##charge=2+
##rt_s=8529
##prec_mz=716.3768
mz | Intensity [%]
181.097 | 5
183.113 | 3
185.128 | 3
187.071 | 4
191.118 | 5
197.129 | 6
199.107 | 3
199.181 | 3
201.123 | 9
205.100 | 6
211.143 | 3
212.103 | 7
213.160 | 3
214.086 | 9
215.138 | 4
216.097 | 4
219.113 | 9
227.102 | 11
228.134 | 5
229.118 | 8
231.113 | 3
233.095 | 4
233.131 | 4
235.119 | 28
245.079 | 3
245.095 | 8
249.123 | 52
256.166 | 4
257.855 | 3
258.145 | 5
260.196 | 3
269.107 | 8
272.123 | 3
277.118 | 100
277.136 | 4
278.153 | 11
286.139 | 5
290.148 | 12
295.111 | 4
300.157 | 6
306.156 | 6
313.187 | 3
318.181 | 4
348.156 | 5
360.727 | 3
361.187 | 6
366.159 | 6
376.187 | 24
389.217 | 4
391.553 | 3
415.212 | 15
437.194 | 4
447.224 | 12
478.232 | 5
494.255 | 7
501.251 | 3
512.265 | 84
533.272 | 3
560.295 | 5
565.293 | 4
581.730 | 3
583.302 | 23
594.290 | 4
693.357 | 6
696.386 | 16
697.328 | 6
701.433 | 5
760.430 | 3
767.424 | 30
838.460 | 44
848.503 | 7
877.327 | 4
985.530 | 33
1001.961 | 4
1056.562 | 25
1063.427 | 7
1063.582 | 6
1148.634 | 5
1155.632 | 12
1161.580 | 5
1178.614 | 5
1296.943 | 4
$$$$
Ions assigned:
  278.15 y2+ +MK
  415.21 y3+ +H
  512.27 y4+ +P
  583.30 y5+ +A
  696.39 y6+ +L
  767.42 y7+ +A
  838.46 y8+ +A
  985.53 y9+ +F
  1056.56 y10+ +A
  1155.63 y11+ +V
  277.12 b2+ +FE
  376.19 b3+ +V
  447.22 b4+ +A
  594.29 b5+ +F
  494.26 y4-H2O+
  249.12 a2+
  185.13 int(AL)
  191.12 int(AF-CO)
  201.12 int(EV-CO)
  219.11 int(AF)
  229.12 int(EV)
  235.12 int(PH)
  256.17 int(AAL)
  269.11 int(HM)
  290.15 int(AFA)
  300.16 int(EVA)
  306.16 int(APH)
  318.18 int(VAF)
  361.19 int(AFAA)
  366.16 int(PHM)
  389.22 int(VAFA)
  437.19 int(APHM)
Matches:
1. FEVAFAALAPHMK, 99%
Monoisotopic mass: 1430.7380 Da | From protein: Argininosuccinate synthase (argG, Q8KDE0) | Position in protein: 129-141 | Protein's organism: Chlorobaculum tepidum | Neutral mass: 1430.739 Da

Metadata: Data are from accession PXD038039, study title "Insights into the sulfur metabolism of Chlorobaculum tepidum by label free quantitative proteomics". The analysed material came from Chlorobaculum tepidum TLS. Sample details: material: whole cell lysate; time: 20 hours post incubation. The digesting enzyme was trypsin. Fragmentation: HCD.